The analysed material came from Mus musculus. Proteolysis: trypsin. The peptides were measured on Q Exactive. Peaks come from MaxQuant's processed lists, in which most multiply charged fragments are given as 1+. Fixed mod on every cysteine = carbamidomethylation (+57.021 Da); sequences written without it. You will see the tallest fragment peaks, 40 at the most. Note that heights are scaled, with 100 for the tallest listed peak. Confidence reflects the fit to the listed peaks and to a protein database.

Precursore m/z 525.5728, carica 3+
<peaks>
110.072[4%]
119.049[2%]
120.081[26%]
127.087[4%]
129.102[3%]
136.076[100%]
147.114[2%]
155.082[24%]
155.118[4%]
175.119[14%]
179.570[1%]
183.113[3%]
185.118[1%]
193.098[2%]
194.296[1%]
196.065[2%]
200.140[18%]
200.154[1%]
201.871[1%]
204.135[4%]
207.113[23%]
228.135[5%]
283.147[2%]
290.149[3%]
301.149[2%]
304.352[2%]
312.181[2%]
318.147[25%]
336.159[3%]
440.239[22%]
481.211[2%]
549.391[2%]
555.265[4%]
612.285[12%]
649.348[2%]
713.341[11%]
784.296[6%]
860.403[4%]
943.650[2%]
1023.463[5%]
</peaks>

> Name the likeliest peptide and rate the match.
AYPGYYFTGDGAHR [firm, 99%]

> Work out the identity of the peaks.
immonium Y at 136.076 | immonium F at 120.081 | int YPG at 318.147 | int PG at 155.082 | a2+ at 207.113 | y4+ at 440.239 | y1+ at 175.119 | y6+ at 612.285 | y7+ at 713.341 | y9+ at 1023.463 | y8+ at 860.403 | immonium H at 110.072 | y5+ at 555.265 | int PG-CO at 127.087 | int YPGY at 481.211 | y2+ at 312.181

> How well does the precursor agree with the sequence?
Calculated m/z: 525.5723; error: +1.0 ppm.